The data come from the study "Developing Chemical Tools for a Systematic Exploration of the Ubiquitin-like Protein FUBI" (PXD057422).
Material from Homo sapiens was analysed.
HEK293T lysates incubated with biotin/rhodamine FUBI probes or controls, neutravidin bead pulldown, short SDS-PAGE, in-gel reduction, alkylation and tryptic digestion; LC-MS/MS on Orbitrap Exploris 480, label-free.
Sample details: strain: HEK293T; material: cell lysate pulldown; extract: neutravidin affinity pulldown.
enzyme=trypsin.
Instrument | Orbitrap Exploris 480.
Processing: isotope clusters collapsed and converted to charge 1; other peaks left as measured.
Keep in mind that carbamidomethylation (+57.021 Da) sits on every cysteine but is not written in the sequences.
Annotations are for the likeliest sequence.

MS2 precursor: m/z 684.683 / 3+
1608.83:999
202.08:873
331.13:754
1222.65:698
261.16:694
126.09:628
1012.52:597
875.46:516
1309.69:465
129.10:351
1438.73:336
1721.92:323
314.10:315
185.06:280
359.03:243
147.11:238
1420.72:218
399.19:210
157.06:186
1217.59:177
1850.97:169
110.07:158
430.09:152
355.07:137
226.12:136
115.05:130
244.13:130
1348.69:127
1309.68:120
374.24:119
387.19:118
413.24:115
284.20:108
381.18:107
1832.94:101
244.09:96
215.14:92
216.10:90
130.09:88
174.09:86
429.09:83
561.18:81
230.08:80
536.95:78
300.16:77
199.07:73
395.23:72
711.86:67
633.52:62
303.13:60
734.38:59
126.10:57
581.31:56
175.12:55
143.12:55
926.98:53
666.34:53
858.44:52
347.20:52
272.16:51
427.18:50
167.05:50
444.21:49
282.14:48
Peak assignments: none made
Peptide call: no reliable match